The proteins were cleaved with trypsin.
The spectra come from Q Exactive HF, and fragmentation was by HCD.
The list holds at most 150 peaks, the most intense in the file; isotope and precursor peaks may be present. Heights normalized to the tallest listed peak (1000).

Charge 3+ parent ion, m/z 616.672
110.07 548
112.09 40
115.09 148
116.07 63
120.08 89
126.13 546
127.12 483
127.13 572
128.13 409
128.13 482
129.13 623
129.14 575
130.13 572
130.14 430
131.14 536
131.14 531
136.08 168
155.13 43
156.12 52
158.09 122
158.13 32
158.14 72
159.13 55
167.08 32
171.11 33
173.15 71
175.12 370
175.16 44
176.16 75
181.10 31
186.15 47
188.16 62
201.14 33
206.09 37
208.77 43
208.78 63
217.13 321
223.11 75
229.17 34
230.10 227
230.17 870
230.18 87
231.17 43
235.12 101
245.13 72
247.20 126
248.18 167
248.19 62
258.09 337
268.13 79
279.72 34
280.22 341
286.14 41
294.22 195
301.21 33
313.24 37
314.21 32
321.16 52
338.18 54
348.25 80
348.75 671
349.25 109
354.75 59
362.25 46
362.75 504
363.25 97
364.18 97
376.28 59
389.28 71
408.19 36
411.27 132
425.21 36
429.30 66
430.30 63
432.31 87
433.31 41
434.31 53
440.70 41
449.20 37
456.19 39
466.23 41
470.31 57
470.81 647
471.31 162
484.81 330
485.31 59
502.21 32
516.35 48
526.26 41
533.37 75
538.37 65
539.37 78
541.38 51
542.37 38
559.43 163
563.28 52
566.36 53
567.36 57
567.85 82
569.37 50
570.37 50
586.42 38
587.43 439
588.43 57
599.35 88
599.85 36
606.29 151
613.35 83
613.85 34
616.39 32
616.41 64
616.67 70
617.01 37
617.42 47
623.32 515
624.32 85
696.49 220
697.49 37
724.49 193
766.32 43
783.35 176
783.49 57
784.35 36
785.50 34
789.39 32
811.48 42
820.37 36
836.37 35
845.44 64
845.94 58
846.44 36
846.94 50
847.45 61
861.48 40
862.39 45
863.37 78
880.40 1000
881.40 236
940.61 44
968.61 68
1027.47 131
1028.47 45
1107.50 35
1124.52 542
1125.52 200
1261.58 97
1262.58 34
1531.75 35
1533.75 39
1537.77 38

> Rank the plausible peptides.
(+229.16)-K(+229.16)HPFPC(+57.02)PTSYR
Match confidence: almost certain, 99%

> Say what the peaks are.
imm(H) at 110.07; imm(R-NH3) at 112.09; imm(F) at 120.08; tag reporter at 126.13; tag reporter at 127.12; tag reporter at 127.13; tag reporter at 128.13; tag reporter at 128.13; tag reporter at 129.13; tag reporter at 129.14; tag reporter at 130.13; tag reporter at 130.14; tag reporter at 131.14; tag reporter at 131.14; imm(Y) at 136.08; y1-NH3 at 158.09; y1 at 175.12; internal-PF-CO at 217.13; internal-PC(+57.02)-CO at 230.10; cleaved tag at 230.17; cleaved tag iso1 at 231.17; internal-HP at 235.12; internal-PF at 245.13; internal-PC(+57.02) at 258.09; internal-PTS-H2O at 268.13; internal-PTS at 286.14; b1^2+ at 294.22; y2-NH3 at 321.16; y2 at 338.18; b2^2+ at 362.75; b2^2+ iso1 at 363.25; y3-NH3 at 408.19; b3^2+ at 411.27; y3 at 425.21; y7^2+ at 440.70; internal-PTSY at 449.20; internal-PC(+57.02)PT at 456.19; b4^2+ at 484.81; b4^2+ iso1 at 485.31; internal-PFPC(+57.02) at 502.21; y4 at 526.26; a1 at 559.43; b1 at 587.43; b1 iso1 at 588.43; y5-NH3 at 606.29; b6^2+ at 613.35; b6^2+ iso1 at 613.85; precursor^3+ at 616.67; precursor^3+ iso1 at 617.01; y5 at 623.32; y5 iso1 at 624.32; a2 at 696.49; a2 iso1 at 697.49; b2 at 724.49; y6-NH3 at 766.32; y6 at 783.35; y6 iso1 at 784.35; y7-H2O at 862.39; y7-NH3 at 863.37; y7 at 880.40; y7 iso1 at 881.40; a4 at 940.61; b4 at 968.61; y8 at 1027.47; y8 iso1 at 1028.47; y9-NH3 at 1107.50; y9 at 1124.52; y9 iso1 at 1125.52; y10 at 1261.58; y10 iso1 at 1262.58

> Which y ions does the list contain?
y1, y2, y3, y4, y5, y6, y7, y8, y9 and y10.

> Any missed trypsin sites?
Yes; the enzyme missed 1, after K1.

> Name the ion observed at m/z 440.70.
The ion observed at m/z 440.70 is y7^2+. It represents the last 7 residues (PCPTSYR), charge 2+.